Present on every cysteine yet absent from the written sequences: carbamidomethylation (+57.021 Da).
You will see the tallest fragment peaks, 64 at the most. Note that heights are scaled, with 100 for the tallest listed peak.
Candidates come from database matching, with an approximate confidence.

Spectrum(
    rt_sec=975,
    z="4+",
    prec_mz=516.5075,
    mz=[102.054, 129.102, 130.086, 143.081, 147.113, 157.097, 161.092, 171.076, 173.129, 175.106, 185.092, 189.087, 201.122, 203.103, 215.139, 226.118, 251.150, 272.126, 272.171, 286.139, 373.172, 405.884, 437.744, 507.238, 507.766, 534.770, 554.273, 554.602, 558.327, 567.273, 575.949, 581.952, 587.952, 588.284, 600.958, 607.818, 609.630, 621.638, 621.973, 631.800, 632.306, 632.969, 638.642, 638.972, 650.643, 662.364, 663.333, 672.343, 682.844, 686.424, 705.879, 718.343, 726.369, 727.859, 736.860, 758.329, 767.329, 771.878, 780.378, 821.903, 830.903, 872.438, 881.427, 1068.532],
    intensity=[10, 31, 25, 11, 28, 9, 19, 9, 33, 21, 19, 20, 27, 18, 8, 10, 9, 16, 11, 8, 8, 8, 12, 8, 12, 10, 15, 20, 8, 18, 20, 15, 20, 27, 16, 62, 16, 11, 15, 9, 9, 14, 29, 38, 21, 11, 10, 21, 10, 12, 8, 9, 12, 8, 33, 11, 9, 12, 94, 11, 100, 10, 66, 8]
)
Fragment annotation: imm(E) = 102.054 | y1-H2O = 129.102 | y1-NH3 = 130.086 | y1 = 147.113 | internal SP-CO = 157.097 | internal ST-CO = 161.092 | internal ST-H2O = 171.076 | a2 = 173.129 | internal TT-CO = 175.106 | internal SP = 185.092 | internal ST = 189.087 | b2 = 201.122 | internal TT = 203.103 | y15³⁺ = 554.273 | y15³⁺ isotope = 554.602 | y6 = 558.327 | y16³⁺ = 587.952 | y16³⁺ isotope = 588.284 | y11²⁺ = 607.818 | y17³⁺ = 621.638 | y17³⁺ isotope = 621.973 | y18³⁺ = 650.643 | y12-H2O²⁺ = 663.333 | y12²⁺ = 672.343 | y7 = 686.424 | y13-H2O²⁺ = 727.859 | y13²⁺ = 736.860 | y14-NH3²⁺ = 771.878 | y14²⁺ = 780.378 | y15-H2O²⁺ = 821.903 | y15²⁺ = 830.903 | y16²⁺ = 881.427
Ranked matches:
  ISTTTSEEPCRDKGSPAVK (0.99)
Mods: only the fixed ones; Elemental formula: C84H143N25O33S; Calculated mass: 2062.0001 Da; Mass error: +0.4 ppm; Cleavages seen: 11 of 18; Neutral mass: 2062.001 Da; Stretches of unproven order: P9-D12, G14-V18

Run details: Experimental condition: run type: standard. Acquired with HCD fragmentation. Sample: chemically synthesised peptides.